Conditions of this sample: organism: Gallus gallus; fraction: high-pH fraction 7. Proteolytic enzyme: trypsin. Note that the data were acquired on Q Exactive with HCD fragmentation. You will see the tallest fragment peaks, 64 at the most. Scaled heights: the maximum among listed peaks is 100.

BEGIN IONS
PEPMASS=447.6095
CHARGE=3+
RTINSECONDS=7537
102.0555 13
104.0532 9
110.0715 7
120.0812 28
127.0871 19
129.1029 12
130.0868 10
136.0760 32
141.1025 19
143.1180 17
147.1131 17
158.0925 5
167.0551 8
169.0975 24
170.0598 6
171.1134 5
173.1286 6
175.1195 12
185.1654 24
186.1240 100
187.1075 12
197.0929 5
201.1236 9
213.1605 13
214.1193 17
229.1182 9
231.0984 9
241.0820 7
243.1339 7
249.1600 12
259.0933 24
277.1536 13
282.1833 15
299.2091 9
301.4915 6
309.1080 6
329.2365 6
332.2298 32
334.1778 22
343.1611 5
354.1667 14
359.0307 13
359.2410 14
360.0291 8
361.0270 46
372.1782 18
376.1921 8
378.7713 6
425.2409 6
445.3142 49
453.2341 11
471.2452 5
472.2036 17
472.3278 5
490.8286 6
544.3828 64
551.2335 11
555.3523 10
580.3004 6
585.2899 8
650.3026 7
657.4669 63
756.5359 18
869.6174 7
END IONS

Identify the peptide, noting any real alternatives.
NVEELVIVLK[Carbamidomethyl]K
Estimated confidence: very likely, 90%

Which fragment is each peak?
186.1240 a2
544.3828 y4
657.4669 y5
445.3142 y3
332.2298 y2
185.1654 internal LV-CO
259.0933 internal EE
372.1782 internal EEL
756.5359 y6
147.1131 y1
214.1193 b2
472.2036 b4
354.1667 internal EEL-H2O
213.1605 internal LV
102.0555 imm(E)
129.1029 y1-H2O
130.0868 y1-NH3
555.3523 y9-H2O(2+)
231.0984 internal EE-CO
201.1236 internal VE-CO
299.2091 internal LK[Carbamidomethyl]
229.1182 internal VE
585.2899 b5
869.6174 y7
241.0820 internal EE-H2O
243.1339 internal EL
490.8286 y8-H2O(2+)
329.2365 y5(2+)
378.7713 y6(2+)
197.0929 b2-NH3
471.2452 internal VEEL
343.1611 b3